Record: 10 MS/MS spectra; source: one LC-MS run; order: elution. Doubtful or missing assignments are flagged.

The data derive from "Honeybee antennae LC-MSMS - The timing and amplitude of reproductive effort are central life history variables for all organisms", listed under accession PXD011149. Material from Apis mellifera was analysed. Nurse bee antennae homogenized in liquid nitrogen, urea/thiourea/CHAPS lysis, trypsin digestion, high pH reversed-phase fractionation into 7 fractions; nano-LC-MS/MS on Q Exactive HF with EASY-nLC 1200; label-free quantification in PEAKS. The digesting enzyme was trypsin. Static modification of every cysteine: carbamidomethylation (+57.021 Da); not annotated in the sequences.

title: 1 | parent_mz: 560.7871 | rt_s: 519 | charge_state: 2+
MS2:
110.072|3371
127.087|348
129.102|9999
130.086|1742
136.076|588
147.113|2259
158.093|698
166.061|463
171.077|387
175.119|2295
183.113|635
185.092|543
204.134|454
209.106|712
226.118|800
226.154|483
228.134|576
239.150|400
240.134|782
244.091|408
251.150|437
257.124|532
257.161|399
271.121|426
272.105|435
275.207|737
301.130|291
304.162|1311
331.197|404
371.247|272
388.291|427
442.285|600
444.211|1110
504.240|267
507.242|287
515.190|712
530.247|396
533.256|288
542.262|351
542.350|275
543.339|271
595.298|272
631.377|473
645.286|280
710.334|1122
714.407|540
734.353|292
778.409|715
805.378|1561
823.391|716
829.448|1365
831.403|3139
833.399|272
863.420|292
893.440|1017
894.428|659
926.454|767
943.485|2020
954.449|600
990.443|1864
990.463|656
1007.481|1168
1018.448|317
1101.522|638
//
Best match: INDM[Oxidation]NELKK
ID confidence: confident, 99%
Calculated monoisotopic mass: 1119.5594 Da | Bond coverage: 7 of 8 | Protein match: Apolipophorins (LOC408961, A0A7M7SQ18) | Order not fixed by the main ion series: N5-E6
Assigned peaks: 147.113 y1, 275.207 y2, 388.291 y3, 631.377 y5, 778.409 y6, 893.440 y7, 1007.481 y8, 504.240 y8 2+, 228.134 b2, 129.102 y1-H2O, 130.086 y1-NH3, 943.485 y8-CH4SO, 990.463 y8-NH3

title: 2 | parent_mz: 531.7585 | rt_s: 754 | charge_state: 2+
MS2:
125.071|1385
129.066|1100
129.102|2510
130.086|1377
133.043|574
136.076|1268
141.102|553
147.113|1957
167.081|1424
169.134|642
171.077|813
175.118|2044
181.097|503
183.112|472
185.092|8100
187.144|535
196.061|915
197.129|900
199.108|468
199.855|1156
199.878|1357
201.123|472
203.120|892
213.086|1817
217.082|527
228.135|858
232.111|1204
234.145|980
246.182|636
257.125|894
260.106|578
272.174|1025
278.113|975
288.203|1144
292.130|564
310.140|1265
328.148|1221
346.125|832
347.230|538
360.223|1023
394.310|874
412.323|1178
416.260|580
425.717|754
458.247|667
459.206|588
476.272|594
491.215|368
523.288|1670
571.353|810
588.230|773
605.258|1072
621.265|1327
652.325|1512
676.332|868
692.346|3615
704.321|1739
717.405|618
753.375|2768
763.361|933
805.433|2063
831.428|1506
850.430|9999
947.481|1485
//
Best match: DPPTEYNVK
ID confidence: confident, 99%
Calculated monoisotopic mass: 1061.5029 Da | Bond coverage: 8 of 8 | Protein match: NADH-cytochrome b5 reductase (413189, A0A7M7R6H5) | Order not fixed by the main ion series: none
Assigned peaks: 147.113 y1, 246.182 y2, 360.223 y3, 523.288 y4, 652.325 y5, 753.375 y6, 850.430 y7, 425.717 y7 2+, 947.481 y8, 213.086 b2, 310.140 b3, 129.102 y1-H2O, 130.086 y1-NH3, 292.130 b3-H2O, 185.092 a2, 181.097 internal PT-H2O, 199.108 internal PT, 278.113 internal YN, 328.148 internal PTE, 491.215 internal PTEY, 605.258 internal PTEYN, 704.321 internal PTEYNV, 136.076 imm(Y)

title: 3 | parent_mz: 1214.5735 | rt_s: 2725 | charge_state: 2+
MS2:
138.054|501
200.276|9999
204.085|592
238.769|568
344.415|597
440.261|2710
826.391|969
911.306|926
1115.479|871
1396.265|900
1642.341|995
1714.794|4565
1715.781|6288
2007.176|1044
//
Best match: INENDKPFLIECEAEGEPAPR
ID confidence: possible, 60%
Assigned peaks: 440.261 y4, 826.391 y8, 1115.479 y10, 1714.794 y15

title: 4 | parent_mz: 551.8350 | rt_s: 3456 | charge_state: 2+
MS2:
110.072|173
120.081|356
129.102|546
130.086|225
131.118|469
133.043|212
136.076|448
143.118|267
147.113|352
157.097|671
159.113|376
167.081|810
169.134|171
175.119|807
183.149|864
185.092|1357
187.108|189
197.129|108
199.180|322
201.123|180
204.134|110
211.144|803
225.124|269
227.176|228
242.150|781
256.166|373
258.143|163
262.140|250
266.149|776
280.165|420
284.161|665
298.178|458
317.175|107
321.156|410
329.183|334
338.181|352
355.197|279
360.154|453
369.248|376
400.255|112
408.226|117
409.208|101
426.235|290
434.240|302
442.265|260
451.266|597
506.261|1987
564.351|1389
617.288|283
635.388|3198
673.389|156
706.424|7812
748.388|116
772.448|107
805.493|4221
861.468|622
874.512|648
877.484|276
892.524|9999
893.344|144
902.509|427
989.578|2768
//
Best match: LPSVAAIIYR
ID confidence: confident, 99%
Calculated monoisotopic mass: 1101.6546 Da | Bond coverage: 9 of 9 | Protein match: Citrate synthase (410059, A0A7M7R5Z7) | Order not fixed by the main ion series: none
Assigned peaks: 175.119 y1, 338.181 y2, 451.266 y3, 564.351 y4, 635.388 y5, 706.424 y6, 805.493 y7, 892.524 y8, 989.578 y9, 211.144 b2, 298.178 b3, 321.156 y2-NH3, 434.240 y3-NH3, 874.512 y8-H2O, 280.165 b3-H2O, 183.149 a2, 157.097 internal PS-CO, 159.113 internal SV-CO, 167.081 internal PS-H2O, 185.092 internal PS, 187.108 internal SV, 199.180 internal II-CO, 227.176 internal II, 242.150 internal VAA, 256.166 internal AAI, 258.143 internal SVA, 266.149 internal PSV-H2O, 284.161 internal PSV, 329.183 internal SVAA, 355.197 internal PSVA, 369.248 internal AAII, 426.235 internal PSVAA, 136.076 imm(Y)

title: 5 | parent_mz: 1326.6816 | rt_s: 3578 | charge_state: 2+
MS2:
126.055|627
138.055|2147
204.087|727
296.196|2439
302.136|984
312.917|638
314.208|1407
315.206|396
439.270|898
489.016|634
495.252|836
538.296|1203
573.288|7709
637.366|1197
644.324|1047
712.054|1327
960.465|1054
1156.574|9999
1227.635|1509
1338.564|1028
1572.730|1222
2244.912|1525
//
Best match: LLSMPVGGGVAVSADAAPVGGTTAPAEEK
ID confidence: possible, 60%
Assigned peaks: 573.288 y5, 644.324 y6, 960.465 y10, 1156.574 y12, 1227.635 y13, 314.208 b3, 296.196 b3-H2O

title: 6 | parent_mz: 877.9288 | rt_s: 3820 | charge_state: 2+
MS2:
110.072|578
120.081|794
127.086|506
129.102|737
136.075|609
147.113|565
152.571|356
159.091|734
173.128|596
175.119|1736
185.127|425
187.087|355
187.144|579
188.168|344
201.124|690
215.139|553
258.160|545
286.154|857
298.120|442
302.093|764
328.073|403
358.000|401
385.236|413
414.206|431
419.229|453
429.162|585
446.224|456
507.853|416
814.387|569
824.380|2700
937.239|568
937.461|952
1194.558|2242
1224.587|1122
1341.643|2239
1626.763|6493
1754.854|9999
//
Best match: VWQFQELSYQAAER
ID confidence: probable, 90%
Calculated monoisotopic mass: 1753.8424 Da | Bond coverage: 7 of 13 | Protein match: UDP-glucose:glycoprotein glucosyltransferase isoform X1 (LOC412198, A0A7M7ISX2) | Order not fixed by the main ion series: V1-W2, Q5-E6, S8-Q10, A11-E13
Assigned peaks: 175.119 y1, 446.224 y4, 824.380 y7, 937.461 y8, 1194.558 y10, 1341.643 y11, 286.154 b2, 414.206 b3, 258.160 a2, 120.081 imm(F), 136.075 imm(Y), 159.091 imm(W)

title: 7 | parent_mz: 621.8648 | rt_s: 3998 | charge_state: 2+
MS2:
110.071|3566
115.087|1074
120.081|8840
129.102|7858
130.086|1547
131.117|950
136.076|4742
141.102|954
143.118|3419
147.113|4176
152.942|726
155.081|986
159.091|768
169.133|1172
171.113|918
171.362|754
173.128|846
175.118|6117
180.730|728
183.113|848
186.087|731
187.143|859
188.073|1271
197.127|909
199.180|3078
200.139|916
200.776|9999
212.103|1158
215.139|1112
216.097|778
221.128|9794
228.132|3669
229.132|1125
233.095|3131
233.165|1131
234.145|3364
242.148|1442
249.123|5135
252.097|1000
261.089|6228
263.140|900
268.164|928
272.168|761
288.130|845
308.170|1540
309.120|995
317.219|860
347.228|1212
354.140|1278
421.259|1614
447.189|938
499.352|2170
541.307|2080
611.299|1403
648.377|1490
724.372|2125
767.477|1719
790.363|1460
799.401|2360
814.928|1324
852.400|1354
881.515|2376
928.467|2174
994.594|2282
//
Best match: TFLNLLGHISK
ID confidence: confident, 99%
Calculated monoisotopic mass: 1241.7132 Da | Bond coverage: 7 of 10 | Protein match: V-type proton ATPase subunit H isoform X1 (409055, A0A7M7GF80) | Order not fixed by the main ion series: T1-F2, G7-H8
Assigned peaks: 147.113 y1, 234.145 y2, 347.228 y3, 541.307 y5, 767.477 y7, 881.515 y8, 994.594 y9, 249.123 b2, 129.102 y1-H2O, 130.086 y1-NH3, 221.128 a2, 308.170 internal LGH, 110.071 imm(H), 120.081 imm(F)

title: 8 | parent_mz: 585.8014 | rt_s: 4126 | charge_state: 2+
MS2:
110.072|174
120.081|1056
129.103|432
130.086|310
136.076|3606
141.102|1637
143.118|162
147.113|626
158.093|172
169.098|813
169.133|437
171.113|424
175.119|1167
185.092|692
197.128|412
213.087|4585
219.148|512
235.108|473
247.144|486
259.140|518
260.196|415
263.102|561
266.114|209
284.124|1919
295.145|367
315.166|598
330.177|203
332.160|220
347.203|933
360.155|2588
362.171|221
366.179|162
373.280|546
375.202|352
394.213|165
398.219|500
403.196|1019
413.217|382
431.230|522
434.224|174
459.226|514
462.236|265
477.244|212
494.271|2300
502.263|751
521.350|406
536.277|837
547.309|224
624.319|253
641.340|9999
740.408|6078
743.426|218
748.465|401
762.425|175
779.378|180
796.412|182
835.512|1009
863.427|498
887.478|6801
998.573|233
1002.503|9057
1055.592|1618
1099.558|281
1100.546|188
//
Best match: APDFVFFATR
ID confidence: confident, 99%
Calculated monoisotopic mass: 1169.5869 Da | Bond coverage: 8 of 9 | Protein match: Moesin/ezrin/radixin homolog 1 (LOC412799, A0A7M7LRJ2) | Order not fixed by the main ion series: A8-T9
Assigned peaks: 175.119 y1, 347.203 y3, 494.271 y4, 641.340 y5, 740.408 y6, 887.478 y7, 1002.503 y8, 1099.558 y9, 169.098 b2, 284.124 b3, 158.093 y1-NH3, 259.140 y2-NH3, 330.177 y3-NH3, 477.244 y4-NH3, 624.319 y5-NH3, 266.114 b3-H2O, 141.102 a2, 185.092 internal PD-CO, 213.087 internal PD, 219.148 internal FV-CO, 235.108 internal DF-CO, 247.144 internal FV, 263.102 internal DF, 295.145 internal FF, 360.155 internal PDF, 362.171 internal DFV, 366.179 internal FFA, 394.213 internal FVF, 459.226 internal PDFV, 120.081 imm(F)

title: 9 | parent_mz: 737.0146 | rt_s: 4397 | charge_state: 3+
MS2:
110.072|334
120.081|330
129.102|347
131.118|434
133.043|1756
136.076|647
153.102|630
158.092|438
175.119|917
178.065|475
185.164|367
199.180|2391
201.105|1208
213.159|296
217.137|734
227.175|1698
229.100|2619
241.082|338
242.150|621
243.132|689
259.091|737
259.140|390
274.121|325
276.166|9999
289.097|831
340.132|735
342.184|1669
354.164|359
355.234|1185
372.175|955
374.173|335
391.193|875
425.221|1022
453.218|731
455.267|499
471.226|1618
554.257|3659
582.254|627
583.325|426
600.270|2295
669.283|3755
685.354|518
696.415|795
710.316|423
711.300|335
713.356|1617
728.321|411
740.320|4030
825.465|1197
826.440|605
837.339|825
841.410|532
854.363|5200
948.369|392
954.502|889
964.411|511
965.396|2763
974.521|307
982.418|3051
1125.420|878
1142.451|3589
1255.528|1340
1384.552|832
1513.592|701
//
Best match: ILQPMIEELCQNADYDTR
ID confidence: confident, 99%
Calculated monoisotopic mass: 2208.0191 Da | Bond coverage: 14 of 17 | Protein match: Indole-3-acetaldehyde oxidase (LOC724933, A0A7M7IGD2) | Order not fixed by the main ion series: P4-M5
Assigned peaks: 175.119 y1, 276.166 y2, 391.193 y3, 554.257 y4, 669.283 y5, 740.320 y6, 854.363 y7, 982.418 y8, 1142.451 y9, 1255.528 y10, 227.175 b2, 355.234 b3, 583.325 b5, 696.415 b6, 954.502 b8, 158.092 y1-NH3, 259.140 y2-NH3, 837.339 y7-NH3, 964.411 y8-H2O, 965.396 y8-NH3, 1125.420 y9-NH3, 199.180 a2, 201.105 internal PM-CO, 229.100 internal PM, 241.082 internal EE-H2O, 242.150 internal LQ, 243.132 internal IE, 259.091 internal EE, 274.121 internal LC, 289.097 internal CQ, 342.184 internal PMI, 354.164 internal IEE-H2O, 372.175 internal IEE, 374.173 internal MIE, 471.226 internal PMIE, 600.270 internal PMIEE, 713.356 internal PMIEEL, 133.043 imm(C(cam)), 136.076 imm(Y)

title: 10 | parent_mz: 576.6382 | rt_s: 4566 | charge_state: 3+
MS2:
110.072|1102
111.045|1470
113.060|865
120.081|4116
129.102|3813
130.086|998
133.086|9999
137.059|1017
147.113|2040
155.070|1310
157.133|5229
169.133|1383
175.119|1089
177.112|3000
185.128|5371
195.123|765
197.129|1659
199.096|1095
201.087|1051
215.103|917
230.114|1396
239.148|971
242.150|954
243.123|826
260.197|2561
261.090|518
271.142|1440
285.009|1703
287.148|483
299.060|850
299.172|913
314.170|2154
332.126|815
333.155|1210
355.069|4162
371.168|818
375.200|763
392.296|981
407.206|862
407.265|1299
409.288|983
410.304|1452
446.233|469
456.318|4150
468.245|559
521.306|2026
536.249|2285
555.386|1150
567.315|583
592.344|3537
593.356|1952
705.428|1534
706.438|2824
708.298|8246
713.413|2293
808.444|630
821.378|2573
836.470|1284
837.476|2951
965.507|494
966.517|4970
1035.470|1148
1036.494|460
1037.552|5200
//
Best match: IQVGPVVDVLGDEMTR
ID confidence: probable, 90%
Calculated monoisotopic mass: 1726.8924 Da | Bond coverage: 8 of 15 | Protein match: Isocitrate dehydrogenase [NADP] (LOC551276, A0A7M7R7E3) | Order not fixed by the main ion series: I1-Q2, V3-V7, G11-D12, M14-T15
Assigned peaks: 175.119 y1, 407.206 y3, 536.249 y4, 708.298 y6, 821.378 y7, 1035.470 y9, 242.150 b2, 808.444 b8
Looks chimeric with: IAEMLANFLK (2+, m/z 575.32): 147.113 y1, 185.128 b2, 260.197 y2, 314.170 b3, 407.265 y3, 521.306 y4, 592.344 y5, 705.428 y6, 836.470 y7, 965.507 y8